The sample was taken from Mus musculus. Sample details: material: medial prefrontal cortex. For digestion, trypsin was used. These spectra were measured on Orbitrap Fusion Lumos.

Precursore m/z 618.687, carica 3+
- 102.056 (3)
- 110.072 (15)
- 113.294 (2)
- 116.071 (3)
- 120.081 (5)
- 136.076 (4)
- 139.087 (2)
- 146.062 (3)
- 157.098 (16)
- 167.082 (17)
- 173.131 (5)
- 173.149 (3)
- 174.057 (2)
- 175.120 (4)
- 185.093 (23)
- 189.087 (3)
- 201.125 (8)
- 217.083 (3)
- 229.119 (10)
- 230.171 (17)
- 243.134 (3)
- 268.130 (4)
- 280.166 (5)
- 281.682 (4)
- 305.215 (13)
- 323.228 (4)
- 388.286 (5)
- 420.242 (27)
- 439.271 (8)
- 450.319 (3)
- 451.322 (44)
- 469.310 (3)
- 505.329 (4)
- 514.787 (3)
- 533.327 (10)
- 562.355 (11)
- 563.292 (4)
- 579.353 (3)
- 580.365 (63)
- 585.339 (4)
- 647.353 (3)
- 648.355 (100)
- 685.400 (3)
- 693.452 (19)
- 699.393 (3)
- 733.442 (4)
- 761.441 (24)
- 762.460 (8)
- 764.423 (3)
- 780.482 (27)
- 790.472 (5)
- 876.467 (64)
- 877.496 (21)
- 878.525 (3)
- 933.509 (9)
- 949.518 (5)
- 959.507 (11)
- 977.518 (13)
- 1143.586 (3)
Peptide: (+304.21)-DLDLDTPSIEK(+304.21) (confidence 99%)
Molecular formula: C69[13C]14H138N14[15N]4O28; Intensity explained: 78%; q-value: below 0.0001; From protein: Ryanodine receptor 2 (Ryr2, E9Q401); Organism: Mus musculus; Order not fixed by the main ion series: none
Explained peaks: b3 = 648.355, b5 = 876.467, y2 = 580.365, y1 = 451.322, y4 = 780.482, b1 = 420.242, b4 = 761.441, int(PS) = 185.093, y3 = 693.452, int(PS-H2O) = 167.082, int(PS-CO) = 157.098, tag ion = 305.215, b6 = 977.518, b6-H2O = 959.507, y2-H2O = 562.355, int(LD) = 229.119, b2 = 533.327, int(SI) = 201.125, y5^2 = 439.271, int(SI-CO) = 173.131, a6 = 949.518, a4 = 733.442, a2 = 505.329, y2-H2O^2 = 281.682, b8-H2O = 1143.586, immonium E = 102.056, int(IE) = 243.134, int(DT-CO) = 189.087, int(DT) = 217.083